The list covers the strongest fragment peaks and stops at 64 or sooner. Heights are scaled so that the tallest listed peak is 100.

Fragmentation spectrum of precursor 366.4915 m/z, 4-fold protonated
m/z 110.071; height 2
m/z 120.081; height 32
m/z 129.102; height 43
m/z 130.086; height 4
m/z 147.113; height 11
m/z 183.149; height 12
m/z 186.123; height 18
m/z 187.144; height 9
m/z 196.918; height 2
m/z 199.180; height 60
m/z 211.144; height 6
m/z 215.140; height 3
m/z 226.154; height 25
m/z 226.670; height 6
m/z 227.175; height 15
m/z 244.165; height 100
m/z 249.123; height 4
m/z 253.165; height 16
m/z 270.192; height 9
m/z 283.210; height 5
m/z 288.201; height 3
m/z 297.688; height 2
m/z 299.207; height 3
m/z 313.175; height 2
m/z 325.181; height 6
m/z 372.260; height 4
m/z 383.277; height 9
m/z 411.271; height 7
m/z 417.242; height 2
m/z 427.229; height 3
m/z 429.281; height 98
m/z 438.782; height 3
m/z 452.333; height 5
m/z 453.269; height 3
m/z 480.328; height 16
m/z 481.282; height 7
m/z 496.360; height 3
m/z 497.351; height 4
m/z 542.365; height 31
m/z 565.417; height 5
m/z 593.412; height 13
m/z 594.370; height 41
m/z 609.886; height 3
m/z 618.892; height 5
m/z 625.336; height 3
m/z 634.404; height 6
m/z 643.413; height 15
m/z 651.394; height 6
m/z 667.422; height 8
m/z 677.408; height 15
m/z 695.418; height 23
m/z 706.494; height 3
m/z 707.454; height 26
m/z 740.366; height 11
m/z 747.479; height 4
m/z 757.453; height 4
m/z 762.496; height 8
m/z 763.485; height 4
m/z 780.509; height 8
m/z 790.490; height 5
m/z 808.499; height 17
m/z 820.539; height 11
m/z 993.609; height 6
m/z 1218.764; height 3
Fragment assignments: 147.113 -> y1 | 244.165 -> y2 | 372.260 -> y3 | 429.281 -> y4 | 542.365 -> y5 | 643.413 -> y6 | 215.140 -> y6 3+ | 757.453 -> y7 | 618.892 -> y11 2+ | 227.175 -> b2 | 496.360 -> b4 | 593.412 -> b5 | 706.494 -> b6 | 820.539 -> b7 | 129.102 -> y1-H2O | 130.086 -> y1-NH3 | 226.154 -> y2-H2O | 411.271 -> y4-H2O | 1218.764 -> y11-H2O | 609.886 -> y11-H2O 2+ | 199.180 -> a2 | 565.417 -> a5 | 183.149 -> int(PL-CO) | 186.123 -> int(GK) | 211.144 -> int(PL) | 270.192 -> int(LR) | 299.207 -> int(LGK) | 383.277 -> int(LLR) | 480.328 -> int(LLRP)
Proposed peptides:
#1 LLLRPLNTLGKPK, probability 0.99
Molecular formula: C68H123N19O16
Calculated mass: 1461.9395 Da
Precursor error: -1.8 ppm
Intensity explained: 64%
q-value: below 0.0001
Organism: Sordaria macrospora
Neutral mass: 1461.937 Da
Order taken from the database: L3-R4

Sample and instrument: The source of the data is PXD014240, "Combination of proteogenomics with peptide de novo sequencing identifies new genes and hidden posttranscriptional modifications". The sample is from Sordaria macrospora. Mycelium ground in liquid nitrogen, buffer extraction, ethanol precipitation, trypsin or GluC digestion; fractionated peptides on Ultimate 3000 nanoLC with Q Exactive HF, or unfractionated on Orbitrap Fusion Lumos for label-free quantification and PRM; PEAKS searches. Sample details: strain: R19027 (wild type); genotype: wild type; genome: PRJNA391581; material: mycelium; time: 7 days; medium: BMM liquid medium; method: trypsin digestion, pH 8. The protease here was trypsin.